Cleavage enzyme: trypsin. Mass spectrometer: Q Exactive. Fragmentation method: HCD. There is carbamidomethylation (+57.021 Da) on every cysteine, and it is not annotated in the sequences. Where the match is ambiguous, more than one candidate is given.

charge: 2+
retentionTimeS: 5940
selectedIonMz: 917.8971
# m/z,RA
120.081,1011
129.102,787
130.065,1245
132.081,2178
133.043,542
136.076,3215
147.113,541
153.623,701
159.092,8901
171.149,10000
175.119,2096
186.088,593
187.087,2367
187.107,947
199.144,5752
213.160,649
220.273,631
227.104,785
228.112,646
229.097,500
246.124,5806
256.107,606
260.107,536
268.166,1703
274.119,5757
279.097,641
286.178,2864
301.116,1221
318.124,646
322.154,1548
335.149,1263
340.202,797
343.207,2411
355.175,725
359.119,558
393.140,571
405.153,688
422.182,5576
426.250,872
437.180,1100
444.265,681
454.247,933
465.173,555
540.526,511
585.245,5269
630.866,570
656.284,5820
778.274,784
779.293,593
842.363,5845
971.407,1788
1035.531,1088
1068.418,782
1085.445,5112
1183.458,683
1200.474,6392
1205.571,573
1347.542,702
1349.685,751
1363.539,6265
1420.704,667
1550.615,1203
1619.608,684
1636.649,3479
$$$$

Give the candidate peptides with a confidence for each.
- VVSWYDNEWAYSCR (firm, 99%)

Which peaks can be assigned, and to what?
imm C(cam) (133.043) | imm Y (136.076) | imm W (159.092) | a2 (171.149) | y1 (175.119) | VS internal (187.107) | b2 (199.144) | SW-CO internal (246.124) | SW-H2O internal (256.107) | b3-H2O (268.166) | SW internal (274.119) | YD internal (279.097) | b3 (286.178) | y2-NH3 (318.124) | y2 (335.149) | DNE internal (359.119) | YDN internal (393.140) | y3-NH3 (405.153) | y3 (422.182) | SWY internal (437.180) | b4-H2O (454.247) | y4 (585.245) | y5 (656.284) | y6 (842.363) | y7 (971.407) | y8-NH3 (1068.418) | y8 (1085.445) | y9-NH3 (1183.458) | y9 (1200.474) | y10 (1363.539) | y12 (1636.649)